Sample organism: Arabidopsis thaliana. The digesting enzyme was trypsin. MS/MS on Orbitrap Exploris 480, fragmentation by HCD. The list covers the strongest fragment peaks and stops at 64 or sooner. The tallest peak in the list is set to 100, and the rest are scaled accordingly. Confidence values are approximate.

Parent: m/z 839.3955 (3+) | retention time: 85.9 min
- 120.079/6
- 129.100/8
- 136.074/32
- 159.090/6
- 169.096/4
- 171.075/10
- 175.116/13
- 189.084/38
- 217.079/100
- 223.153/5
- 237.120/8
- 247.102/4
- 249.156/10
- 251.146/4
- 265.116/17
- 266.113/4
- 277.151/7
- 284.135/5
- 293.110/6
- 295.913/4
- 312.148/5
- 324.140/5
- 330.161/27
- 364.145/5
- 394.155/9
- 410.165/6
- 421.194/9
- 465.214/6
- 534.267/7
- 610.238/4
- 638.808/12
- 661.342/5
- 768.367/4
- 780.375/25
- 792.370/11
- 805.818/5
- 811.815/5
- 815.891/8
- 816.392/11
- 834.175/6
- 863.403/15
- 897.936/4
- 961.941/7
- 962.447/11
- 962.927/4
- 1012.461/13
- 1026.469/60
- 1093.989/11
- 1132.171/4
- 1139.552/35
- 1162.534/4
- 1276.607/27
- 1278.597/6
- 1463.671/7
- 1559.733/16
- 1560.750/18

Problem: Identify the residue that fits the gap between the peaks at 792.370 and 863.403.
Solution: They sit 71.033 apart, and that matches alanine (A) (residue mass 71.037).

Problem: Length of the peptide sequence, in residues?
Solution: 20 amino acid residues.

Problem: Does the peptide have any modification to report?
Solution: No reportable modification.

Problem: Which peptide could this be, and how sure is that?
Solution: SEIYTYEAPWHIYAMNWSVR
Confidence: confident

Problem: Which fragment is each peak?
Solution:
m/z 175.116: y1
m/z 792.370: y6
m/z 863.403: y7
m/z 1026.469: y8
m/z 1139.552: y9
m/z 1276.607: y10
m/z 638.808: y10(2+)
m/z 1559.733: y12
m/z 780.375: y12(2+)
m/z 815.891: y13(2+)
m/z 961.941: y15(2+)
m/z 1012.461: y16(2+)
m/z 1093.989: y17(2+)
m/z 217.079: b2
m/z 330.161: b3
m/z 312.148: b3-18
m/z 189.084: a2
m/z 169.096: int. AP
m/z 223.153: int. HI-28
m/z 237.120: int. YT-28
m/z 247.102: int. YT-18
m/z 249.156: int. IY-28
m/z 251.146: int. HI
m/z 265.116: int. YT
m/z 277.151: int. IY
m/z 284.135: int. PW
m/z 293.110: int. YE
m/z 324.140: int. WH
m/z 364.145: int. YEA
m/z 394.155: int. TYE
m/z 421.194: int. PWH
m/z 768.367: int. PWHIYA
m/z 136.074: immonium Y
m/z 159.090: immonium W
m/z 816.392: y13(2+) 13C
m/z 962.447: y15(2+) 13C

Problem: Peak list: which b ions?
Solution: b2 and b3.